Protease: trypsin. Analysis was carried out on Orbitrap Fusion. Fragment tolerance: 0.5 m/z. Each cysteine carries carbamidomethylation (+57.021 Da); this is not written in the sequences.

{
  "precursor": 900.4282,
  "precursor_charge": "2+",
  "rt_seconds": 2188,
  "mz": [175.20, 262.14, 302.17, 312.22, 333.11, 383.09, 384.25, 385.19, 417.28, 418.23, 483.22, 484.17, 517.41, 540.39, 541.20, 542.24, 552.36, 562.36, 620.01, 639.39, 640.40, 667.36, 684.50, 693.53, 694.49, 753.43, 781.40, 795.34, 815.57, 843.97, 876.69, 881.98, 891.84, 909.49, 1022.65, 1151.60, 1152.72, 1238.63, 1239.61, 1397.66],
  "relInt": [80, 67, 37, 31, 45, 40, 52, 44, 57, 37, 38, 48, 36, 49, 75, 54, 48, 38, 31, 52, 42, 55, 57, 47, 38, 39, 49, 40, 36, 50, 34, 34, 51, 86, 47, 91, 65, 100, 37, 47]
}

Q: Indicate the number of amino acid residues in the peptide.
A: Peptide length = 15 residues.

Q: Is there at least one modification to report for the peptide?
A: Modifications to report: none.

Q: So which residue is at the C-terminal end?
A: R, arginine.

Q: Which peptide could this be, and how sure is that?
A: LGEDFSELNKDFTER - confident, 99%

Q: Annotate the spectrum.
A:
  175.20 y1
  552.36 y4
  562.36 b5
  620.01 y10++
  667.36 y5
  693.53 y11++
  795.34 y6
  815.57 y13++
  843.97 y14++
  891.84 prec-H2O++
  909.49 y7
  1022.65 y8
  1151.60 y9
  1152.72 y9 13C
  1238.63 y10
  1239.61 y10 13C

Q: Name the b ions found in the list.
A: b5.

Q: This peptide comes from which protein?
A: (thale cress) hypothetical protein (AT9943_LOCUS8433, A0A7G2EF98), residues 378 to 392 (other genes whose proteins hold it: 4).

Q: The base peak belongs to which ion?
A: Peak at m/z 1238.63, assigned y10: the last 10 residues (SELNKDFTER), charge 1+.